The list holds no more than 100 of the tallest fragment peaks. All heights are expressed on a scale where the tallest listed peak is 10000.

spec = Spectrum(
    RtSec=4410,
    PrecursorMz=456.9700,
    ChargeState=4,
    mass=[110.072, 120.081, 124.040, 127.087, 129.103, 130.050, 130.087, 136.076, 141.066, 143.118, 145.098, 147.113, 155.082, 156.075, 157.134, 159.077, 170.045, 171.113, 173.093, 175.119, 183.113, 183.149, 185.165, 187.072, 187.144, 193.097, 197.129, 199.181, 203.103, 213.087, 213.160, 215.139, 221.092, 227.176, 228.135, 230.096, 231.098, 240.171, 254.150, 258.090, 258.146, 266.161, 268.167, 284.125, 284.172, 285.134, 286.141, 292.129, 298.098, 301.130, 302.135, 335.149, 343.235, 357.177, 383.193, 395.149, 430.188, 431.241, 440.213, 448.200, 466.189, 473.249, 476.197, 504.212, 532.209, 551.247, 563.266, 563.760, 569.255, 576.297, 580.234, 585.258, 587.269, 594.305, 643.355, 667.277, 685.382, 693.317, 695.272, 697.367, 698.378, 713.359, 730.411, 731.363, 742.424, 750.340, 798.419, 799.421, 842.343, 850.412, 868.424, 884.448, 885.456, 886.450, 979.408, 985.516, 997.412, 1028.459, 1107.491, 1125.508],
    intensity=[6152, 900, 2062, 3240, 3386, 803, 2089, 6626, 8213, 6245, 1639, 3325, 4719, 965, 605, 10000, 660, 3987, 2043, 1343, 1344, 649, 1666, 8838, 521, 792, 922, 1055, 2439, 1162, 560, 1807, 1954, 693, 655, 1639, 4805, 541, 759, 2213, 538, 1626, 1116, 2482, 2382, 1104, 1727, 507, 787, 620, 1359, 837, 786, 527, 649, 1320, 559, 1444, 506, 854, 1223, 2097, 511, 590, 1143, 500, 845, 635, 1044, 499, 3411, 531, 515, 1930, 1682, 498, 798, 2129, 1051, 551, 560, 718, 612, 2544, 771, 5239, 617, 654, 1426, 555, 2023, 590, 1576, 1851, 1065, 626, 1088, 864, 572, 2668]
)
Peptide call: GEVATELPC[Carbamidomethyl]HHYFHK
Estimated confidence: 99%
PTMs: carbamidomethylation on C9 | Elemental formula: C82H117N23O23S | Error: +5.2 ppm | Intensity explained: 41% | Bond coverage: 12 of 14 | From protein: E3 ubiquitin-protein ligase Praja-1 (PJA1, Q8NG27) | Protein positions: 605-619 | Measured neutral mass: 1823.851 Da | Order taken from the database: G1-E2, T5-E6
Peaks accounted for: 110.072 imm. H; 120.081 imm. F; 129.103 y1-H2O; 130.087 y1-NH3; 136.076 imm. Y; 147.113 y1; 159.077 a2; 187.072 b2; 258.146 a3; 266.161 y2-H2O; 284.125 int ATE-H2O; 284.172 y2; 286.141 b3; 302.135 int ATE; 357.177 b4; 395.149 int PC[Carbamidomethyl]H; 431.241 y3; 440.213 b5-H2O; 448.200 int HYF; 532.209 int PC[Carbamidomethyl]HH; 569.255 b6-H2O; 576.297 y4-H2O; 585.258 int HHYF; 587.269 b6; 594.305 y4; 695.272 int PC[Carbamidomethyl]HHY; 731.363 y5; 842.343 int PC[Carbamidomethyl]HHYF; 868.424 y6; 1028.459 y7; 1125.508 y8

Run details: In terms of species, the sample is from Homo sapiens. The sample: strain: HEK293T; material: cells; method: Q Exactive, data-dependent MS/MS. Protease for the digest: trypsin. Spectra were acquired by HCD fragmentation.